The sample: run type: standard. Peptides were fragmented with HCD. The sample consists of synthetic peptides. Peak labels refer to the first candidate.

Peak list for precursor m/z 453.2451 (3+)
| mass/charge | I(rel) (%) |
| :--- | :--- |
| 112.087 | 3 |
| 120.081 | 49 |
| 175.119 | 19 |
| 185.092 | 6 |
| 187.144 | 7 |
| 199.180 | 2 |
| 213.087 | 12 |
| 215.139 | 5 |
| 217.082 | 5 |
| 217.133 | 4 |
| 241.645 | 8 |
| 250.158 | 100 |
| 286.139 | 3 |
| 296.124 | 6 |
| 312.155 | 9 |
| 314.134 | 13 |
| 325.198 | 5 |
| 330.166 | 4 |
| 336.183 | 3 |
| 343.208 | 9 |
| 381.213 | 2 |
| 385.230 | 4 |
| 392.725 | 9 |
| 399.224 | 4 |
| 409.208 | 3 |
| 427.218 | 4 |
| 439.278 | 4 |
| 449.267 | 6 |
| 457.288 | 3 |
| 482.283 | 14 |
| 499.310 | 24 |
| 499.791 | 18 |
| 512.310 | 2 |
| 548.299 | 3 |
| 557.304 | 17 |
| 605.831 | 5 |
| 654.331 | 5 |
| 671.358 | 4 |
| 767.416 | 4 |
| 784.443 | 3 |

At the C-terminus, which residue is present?
Arginine, symbol R.

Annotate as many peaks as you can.
* 112.087 = imm. R-NH3
* 120.081 = imm. F
* 175.119 = y1
* 185.092 = int(PD-CO)
* 187.144 = int(TL-CO)
* 213.087 = int(PD)
* 215.139 = int(TL)
* 217.082 = int(DT)
* 217.133 = a2
* 241.645 = y4-NH3 2+
* 250.158 = y4 2+
* 286.139 = int(LGD)
* 296.124 = int(PDT-H2O)
* 312.155 = int(DTL-H2O)
* 314.134 = int(PDT)
* 325.198 = int(PAR)
* 330.166 = int(DTL)
* 336.183 = y6 2+
* 385.230 = y3-NH3
* 392.725 = y7 2+
* 399.224 = int(LLGD)
* 427.218 = int(PDTL)
* 449.267 = y8 2+
* 482.283 = y4-NH3
* 499.310 = y4
* 499.791 = y9 2+
* 548.299 = y10-H2O 2+
* 557.304 = y10 2+
* 605.831 = y11 2+
* 654.331 = y6-NH3
* 671.358 = y6
* 767.416 = y7-NH3
* 784.443 = y7

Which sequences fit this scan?
- FPDTLLGDPARR (0.99)

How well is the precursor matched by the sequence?
Calculated m/z 453.2456 implies an error of -1.1 ppm.

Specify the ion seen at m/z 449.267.
m/z 449.267 is assigned as y8 2+, that is, the last 8 residues (LLGDPARR), charge 2+.

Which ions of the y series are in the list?
y1, y4, y6, y7, y8, y9, y10 and y11.